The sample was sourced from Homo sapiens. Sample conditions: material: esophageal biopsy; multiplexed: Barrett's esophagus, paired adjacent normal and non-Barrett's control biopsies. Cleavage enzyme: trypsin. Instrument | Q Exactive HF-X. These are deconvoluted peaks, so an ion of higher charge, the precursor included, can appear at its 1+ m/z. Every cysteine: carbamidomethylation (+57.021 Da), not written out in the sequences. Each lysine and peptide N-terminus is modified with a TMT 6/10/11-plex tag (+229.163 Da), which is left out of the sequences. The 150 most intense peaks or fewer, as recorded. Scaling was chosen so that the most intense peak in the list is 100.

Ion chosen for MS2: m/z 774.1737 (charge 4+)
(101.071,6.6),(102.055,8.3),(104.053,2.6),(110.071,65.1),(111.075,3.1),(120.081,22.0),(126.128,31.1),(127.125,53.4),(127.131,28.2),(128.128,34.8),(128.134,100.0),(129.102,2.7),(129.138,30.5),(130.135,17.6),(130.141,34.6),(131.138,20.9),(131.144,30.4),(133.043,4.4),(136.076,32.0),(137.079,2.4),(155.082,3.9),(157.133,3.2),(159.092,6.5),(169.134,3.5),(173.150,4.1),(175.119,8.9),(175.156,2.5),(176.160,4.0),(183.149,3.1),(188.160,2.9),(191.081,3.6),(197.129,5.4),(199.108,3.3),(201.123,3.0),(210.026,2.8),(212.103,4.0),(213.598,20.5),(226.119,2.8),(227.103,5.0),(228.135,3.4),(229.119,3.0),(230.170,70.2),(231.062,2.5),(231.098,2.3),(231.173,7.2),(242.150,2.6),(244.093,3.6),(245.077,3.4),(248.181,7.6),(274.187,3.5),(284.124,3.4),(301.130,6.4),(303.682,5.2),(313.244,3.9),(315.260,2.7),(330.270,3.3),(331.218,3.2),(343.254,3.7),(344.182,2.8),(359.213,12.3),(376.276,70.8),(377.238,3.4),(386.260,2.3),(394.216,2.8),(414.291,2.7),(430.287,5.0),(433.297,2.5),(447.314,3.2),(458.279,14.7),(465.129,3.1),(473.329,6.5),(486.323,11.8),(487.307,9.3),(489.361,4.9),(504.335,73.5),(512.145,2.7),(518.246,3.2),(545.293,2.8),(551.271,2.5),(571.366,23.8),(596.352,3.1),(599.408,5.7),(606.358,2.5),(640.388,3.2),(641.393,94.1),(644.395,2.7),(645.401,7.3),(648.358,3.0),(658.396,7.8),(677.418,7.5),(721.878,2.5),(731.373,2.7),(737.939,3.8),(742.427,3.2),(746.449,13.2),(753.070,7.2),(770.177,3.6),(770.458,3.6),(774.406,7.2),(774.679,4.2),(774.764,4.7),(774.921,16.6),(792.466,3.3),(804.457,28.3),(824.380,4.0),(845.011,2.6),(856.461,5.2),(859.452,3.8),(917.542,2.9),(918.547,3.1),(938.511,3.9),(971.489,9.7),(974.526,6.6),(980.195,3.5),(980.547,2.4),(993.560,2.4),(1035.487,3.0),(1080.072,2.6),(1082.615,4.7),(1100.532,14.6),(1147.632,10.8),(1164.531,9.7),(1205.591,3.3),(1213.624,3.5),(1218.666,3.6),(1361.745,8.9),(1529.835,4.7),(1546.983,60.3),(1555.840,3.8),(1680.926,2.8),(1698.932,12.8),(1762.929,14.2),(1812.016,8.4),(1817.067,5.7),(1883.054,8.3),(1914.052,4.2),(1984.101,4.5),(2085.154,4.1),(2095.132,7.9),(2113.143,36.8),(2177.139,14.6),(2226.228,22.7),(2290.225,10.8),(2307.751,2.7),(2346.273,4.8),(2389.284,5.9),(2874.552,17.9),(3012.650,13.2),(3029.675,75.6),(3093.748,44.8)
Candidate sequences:
  EVLSM[Oxidation]DDEIQKLATELYHQK - very strong
Modifications: oxidation on M5; Precursor mass error: -0.5 ppm; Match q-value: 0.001; Protein match: Glutamine--fructose-6-phosphate aminotransferase [isomerizing] 1 (GFPT1, Q06210); Protein positions: 537-556; Protein's organism: Homo sapiens; Precursor neutral mass: 3092.666 Da
Assignments: 376.276: y1 +K, 504.335: y2 +Q, 641.393: y3 +H, 804.457: y4 +Y, 917.542: y5 +L, 1147.632: y7 +TE, 1218.666: y8 +A, 845.011: y10 2+ +KL, 1817.067: y11 +Q, 606.358: y11 3+, 359.213: b1 +E, 458.279: b2 +V, 571.366: b3 +L, 658.396: b4 +S, 1035.487: b7 +M[Oxidation]DD, 1164.531: b8 +E, 1762.929: b11 +IQK, 938.511: b12 2+ +L, 2177.139: b15 +ATE, 2290.225: b16 +L, 486.323: y2-H2O, 487.307: y2-NH3, 394.216: y4-NH3 2+, 640.388: b4-H2O, 856.461: b6-CH4SO, 971.489: b7-CH4SO, 1100.532: b8-CH4SO, 1698.932: b11-CH4SO, 1812.016: b12-CH4SO, 1883.054: b13-CH4SO, 1984.101: b14-CH4SO, 2113.143: b15-CH4SO, 1080.072: b15-H2O 2+, 2226.228: b16-CH4SO, 2389.284: b17-CH4SO, 331.218: a1, 430.287: a2, 201.123: int(LS), 231.062: int(DD), 231.098: int(TE), 242.150: int(IQ), 245.077: int(DE), 301.130: int(YH), 344.182: int(TEL), 465.129: int(SM[Oxidation]DD), 599.408: int(IQK), 101.071: immonium Q, 102.055: immonium E, 104.053: immonium M, 110.071: immonium H, 136.076: immonium Y, 230.170: cleaved tag, 126.128: reporter ion, 127.125: reporter ion, 127.131: reporter ion, 128.128: reporter ion, 128.134: reporter ion, 129.138: reporter ion, 130.135: reporter ion, 130.141: reporter ion, 131.138: reporter ion, 131.144: reporter ion, 111.075: immonium H isotope, 137.079: immonium Y isotope, 231.173: cleaved tag isotope, 918.547: y5 isotope